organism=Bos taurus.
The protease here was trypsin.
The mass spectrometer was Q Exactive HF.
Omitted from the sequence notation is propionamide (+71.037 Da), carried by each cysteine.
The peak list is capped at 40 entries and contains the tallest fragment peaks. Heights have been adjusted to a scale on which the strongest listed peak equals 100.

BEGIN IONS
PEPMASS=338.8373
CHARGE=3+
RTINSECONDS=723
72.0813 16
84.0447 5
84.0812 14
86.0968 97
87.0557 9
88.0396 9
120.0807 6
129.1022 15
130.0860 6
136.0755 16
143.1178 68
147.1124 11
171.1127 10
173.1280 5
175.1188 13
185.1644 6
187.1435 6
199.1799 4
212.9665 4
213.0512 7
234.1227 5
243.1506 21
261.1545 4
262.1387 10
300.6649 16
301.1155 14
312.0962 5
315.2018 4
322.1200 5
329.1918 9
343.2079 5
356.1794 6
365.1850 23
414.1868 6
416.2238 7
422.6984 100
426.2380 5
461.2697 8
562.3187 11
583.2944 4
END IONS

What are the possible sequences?
GLDEDRGPR, 0.99

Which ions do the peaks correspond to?
84.0447: immonium E-18 | 86.0968: immonium L/I | 88.0396: immonium D | 143.1178: a2 | 171.1127: b2 | 175.1188: y1 | 243.1506: y4^2+ | 300.6649: y5^2+ | 329.1918: y3 | 356.1794: y6-18^2+ | 365.1850: y6^2+ | 414.1868: y7-17^2+ | 422.6984: y7^2+ | 583.2944: y5-17

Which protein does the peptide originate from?
Eukaryotic translation initiation factor 3 subunit A (EIF3A, A0AAA9S6A7), residues 1041 to 1049.